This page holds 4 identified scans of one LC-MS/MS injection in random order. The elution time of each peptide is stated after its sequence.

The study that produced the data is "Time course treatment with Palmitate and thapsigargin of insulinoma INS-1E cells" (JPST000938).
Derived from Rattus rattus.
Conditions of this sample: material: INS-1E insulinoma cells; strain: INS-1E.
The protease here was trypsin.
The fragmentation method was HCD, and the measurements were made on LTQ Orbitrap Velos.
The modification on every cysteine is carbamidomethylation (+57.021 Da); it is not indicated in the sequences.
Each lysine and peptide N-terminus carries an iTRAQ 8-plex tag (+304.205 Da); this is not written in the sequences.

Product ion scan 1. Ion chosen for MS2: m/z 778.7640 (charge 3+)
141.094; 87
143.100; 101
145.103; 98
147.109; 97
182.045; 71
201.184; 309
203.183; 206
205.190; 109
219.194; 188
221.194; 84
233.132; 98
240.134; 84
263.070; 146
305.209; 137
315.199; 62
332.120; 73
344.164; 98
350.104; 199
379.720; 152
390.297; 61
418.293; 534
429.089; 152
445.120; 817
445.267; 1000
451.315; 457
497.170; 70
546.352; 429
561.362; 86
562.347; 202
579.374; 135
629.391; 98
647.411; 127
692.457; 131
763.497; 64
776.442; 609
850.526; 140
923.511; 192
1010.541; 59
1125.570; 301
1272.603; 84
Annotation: y1 +K at 451.315, y2 +Q at 579.374, y3 +L at 692.457, y4 +A at 763.497, y5 +S at 850.526, b1 +L at 418.293, b2 +Q at 546.352, b4 +TE at 776.442, b5 +F at 923.511, b6 +S at 1010.541, b7 +D at 1125.570, b8 +M[+15.9949] at 1272.603, y2-H2O at 561.362, y2-NH3 at 562.347, b3-H2O at 629.391, a1 at 390.297, internal DM[+15.9949] at 263.070, internal SDM[+15.9949] at 350.104, internal FSDM[+15.9949] at 497.170, whole tag at 305.209
Peptide matches: {"LQTEFSDM[+15.9949]IVSALQK": "very strong"}
tR = 78.8 min

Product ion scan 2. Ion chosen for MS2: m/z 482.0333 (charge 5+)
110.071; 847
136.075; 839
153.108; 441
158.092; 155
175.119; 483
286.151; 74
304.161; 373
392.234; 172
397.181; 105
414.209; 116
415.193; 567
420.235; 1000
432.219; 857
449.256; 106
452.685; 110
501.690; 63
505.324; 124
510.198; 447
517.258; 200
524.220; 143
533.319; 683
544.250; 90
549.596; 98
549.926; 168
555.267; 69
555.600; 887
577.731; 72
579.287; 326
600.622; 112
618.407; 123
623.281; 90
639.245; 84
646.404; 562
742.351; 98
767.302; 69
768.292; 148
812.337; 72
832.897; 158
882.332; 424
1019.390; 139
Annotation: y1 +R at 175.119, y2 +E at 304.161, y3 +Q at 432.219, y4 +F at 579.287, y5 +Y at 742.351, y12^2 at 812.337, b1 +D at 420.235, b2 +L at 533.319, b3 +L at 646.404, b4^2 +H at 392.234, b5^2 +N at 449.256, b10^3 at 517.258, b11^2 +D at 832.897, b11^3 at 555.600, y1-NH3 at 158.092, y2-H2O at 286.151, y3-H2O at 414.209, y3-NH3 at 415.193, a2 at 505.324, a3 at 618.407, internal DRHD at 524.220, immonium H at 110.071, immonium Y at 136.075
Peptide matches: {"DLLHNEDRHDDYFQER": "very strong"}
tR = 46.9 min

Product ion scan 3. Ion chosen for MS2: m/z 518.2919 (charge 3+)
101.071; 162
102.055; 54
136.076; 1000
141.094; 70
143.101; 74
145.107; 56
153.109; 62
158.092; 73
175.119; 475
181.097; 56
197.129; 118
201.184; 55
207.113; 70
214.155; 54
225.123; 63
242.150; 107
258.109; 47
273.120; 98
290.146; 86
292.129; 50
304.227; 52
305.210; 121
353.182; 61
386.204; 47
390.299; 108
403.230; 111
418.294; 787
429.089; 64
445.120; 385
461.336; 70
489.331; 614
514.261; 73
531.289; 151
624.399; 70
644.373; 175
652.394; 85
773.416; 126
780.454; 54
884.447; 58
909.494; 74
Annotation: y1 +R at 175.119, y2 +D at 290.146, y3 +I at 403.230, y4 +Q at 531.289, y5 +L at 644.373, y6 +E at 773.416, b1 +L at 418.294, b2 +A at 489.331, b3 +Y at 652.394, b4 +Q at 780.454, b5 +E at 909.494, y1-NH3 at 158.092, y2-NH3 at 273.120, y3-NH3 at 386.204, y4-NH3 at 514.261, y7-NH3 at 884.447, a1 at 390.299, a2 at 461.336, a3 at 624.399, internal LQ-CO at 214.155, internal LQ at 242.150, internal QE at 258.109, internal YQ at 292.129, immonium Q at 101.071, immonium E at 102.055, immonium Y at 136.076, whole tag at 305.210
Peptide matches: {"LAYQELQIDR": "very strong"}
tR = 61.9 min

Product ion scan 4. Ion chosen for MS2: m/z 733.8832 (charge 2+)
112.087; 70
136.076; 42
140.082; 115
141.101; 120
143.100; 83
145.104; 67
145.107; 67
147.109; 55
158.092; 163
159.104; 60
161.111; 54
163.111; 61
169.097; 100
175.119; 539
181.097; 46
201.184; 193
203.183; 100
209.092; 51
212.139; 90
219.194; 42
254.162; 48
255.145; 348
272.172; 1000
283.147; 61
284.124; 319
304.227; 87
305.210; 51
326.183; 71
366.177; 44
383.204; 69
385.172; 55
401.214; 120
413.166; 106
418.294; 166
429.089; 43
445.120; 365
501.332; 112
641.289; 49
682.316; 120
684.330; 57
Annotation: y1 +R at 175.119, y2 +P at 272.172, y3 +E at 401.214, y6 +PAD at 684.330, b1 +L at 418.294, y1-NH3 at 158.092, y2-H2O at 254.162, y2-NH3 at 255.145, y3-H2O at 383.204, b2-CH4SO at 501.332, internal AP-CO at 141.101, internal AP at 169.097, internal PAD at 284.124, internal PADE at 413.166, immonium R-NH3 at 112.087, whole tag at 305.210
Peptide matches: {"LM[+15.9949]FAPADEPR": "very strong"}
tR = 54.5 min